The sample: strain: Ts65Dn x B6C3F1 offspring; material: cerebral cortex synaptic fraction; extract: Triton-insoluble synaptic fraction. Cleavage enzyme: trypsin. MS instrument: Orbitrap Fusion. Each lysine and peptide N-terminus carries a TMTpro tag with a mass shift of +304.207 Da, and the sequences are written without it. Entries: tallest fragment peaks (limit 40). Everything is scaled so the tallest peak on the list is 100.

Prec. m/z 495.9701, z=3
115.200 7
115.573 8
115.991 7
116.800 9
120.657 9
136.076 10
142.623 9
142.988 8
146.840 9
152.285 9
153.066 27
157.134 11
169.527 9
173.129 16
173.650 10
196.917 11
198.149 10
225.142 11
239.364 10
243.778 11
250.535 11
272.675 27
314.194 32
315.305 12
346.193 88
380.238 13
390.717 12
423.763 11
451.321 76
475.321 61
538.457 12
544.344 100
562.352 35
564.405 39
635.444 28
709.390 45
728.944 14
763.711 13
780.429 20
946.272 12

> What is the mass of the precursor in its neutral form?
Mass (neutral) 1484.888 Da, computed as (m/z − 1.00728) × 3.

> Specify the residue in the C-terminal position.
Lysine (K).

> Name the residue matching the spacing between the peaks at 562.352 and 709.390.
A residue mass of 147.035, that of methionine (M) with oxidation, matches the observed gap of 147.038.

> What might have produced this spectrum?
{"GLSM(+15.99)AAALK": "confident, 99%"}

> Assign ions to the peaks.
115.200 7 ?
115.573 8 ?
115.991 7 ?
116.800 9 ?
120.657 9 ?
136.076 10 ?
142.623 9 ?
142.988 8 ?
146.840 9 ?
152.285 9 ?
153.066 27 ?
157.134 11 ?
169.527 9 ?
173.129 16 ?
173.650 10 ?
196.917 11 ?
198.149 10 ?
225.142 11 ?
239.364 10 ?
243.778 11 ?
250.535 11 ?
272.675 27 ?
314.194 32 ?
315.305 12 ?
346.193 88 ?
380.238 13 ?
390.717 12 ?
423.763 11 ?
451.321 76 y1
475.321 61 b2
538.457 12 ?
544.344 100 b3-18
562.352 35 b3
564.405 39 y2
635.444 28 y3
709.390 45 b4
728.944 14 ?
763.711 13 ?
780.429 20 b5
946.272 12 ?

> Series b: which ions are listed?
b2, b3, b4 and b5.

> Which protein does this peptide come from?
DENN domain-containing protein 1A (Dennd1a, Q8K382), residues 622 to 630; the same sequence is also encoded elsewhere (other genes: 1).

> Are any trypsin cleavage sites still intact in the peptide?
None were missed.

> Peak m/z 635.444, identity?
The ion y3 gives the peak at m/z 635.444; it corresponds to the last 3 residues (ALK), charge 1+.